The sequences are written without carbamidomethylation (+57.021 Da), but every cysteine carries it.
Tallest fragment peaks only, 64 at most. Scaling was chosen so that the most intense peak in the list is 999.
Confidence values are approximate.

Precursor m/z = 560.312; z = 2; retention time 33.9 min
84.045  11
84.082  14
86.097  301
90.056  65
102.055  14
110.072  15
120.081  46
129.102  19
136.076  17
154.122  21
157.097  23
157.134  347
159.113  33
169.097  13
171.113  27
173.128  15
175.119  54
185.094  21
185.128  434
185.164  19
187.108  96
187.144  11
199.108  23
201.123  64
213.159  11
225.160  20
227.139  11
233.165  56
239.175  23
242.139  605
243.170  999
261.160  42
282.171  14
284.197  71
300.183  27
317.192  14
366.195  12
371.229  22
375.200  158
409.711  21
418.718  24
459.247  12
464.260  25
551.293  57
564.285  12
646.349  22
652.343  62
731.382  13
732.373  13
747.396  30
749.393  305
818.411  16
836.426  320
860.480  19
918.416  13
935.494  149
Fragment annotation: 175.119 [y1 +R] | 317.192 [y3 +AA] | 464.260 [y4 +F] | 551.293 [y5 +S] | 652.343 [y6 +T] | 749.393 [y7 +P] | 375.200 [y7^2] | 836.426 [y8 +S] | 418.718 [y8^2] | 935.494 [y9 +V] | 185.128 [b2 +AL] | 284.197 [b3 +V] | 371.229 [b4 +S] | 731.382 [y7-H2O] | 732.373 [y7-NH3] | 366.195 [y7-H2O^2] | 818.411 [y8-H2O] | 409.711 [y8-H2O^2] | 459.247 [y9-H2O^2] | 157.134 [a2] | 157.097 [SP-CO internal] | 159.113 [VS-CO internal] | 169.097 [VS-H2O internal] | 171.113 [PT-CO internal] | 185.094 [SP internal] | 185.164 [LV-CO internal] | 187.108 [VS internal] | 199.108 [PT internal] | 213.159 [LV internal] | 86.097 [immonium L/I] | 120.081 [immonium F]
Proposed peptides:
- ALVSPTSFAAR (0.99)
Molecular formula: C50H82N14O15
Theoretical neutral mass: 1118.6084 Da
Intensity explained: 56%
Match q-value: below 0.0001
Precursor neutral mass: 1118.609 Da

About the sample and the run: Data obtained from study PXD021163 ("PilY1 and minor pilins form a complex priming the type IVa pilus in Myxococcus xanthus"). Sample organism: Myxococcus xanthus DK 1622. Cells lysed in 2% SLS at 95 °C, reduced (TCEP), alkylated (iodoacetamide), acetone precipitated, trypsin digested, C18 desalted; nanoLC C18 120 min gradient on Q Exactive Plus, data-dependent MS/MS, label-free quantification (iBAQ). Recorded for this sample: strain: DK1622 derivative. Digested with trypsin.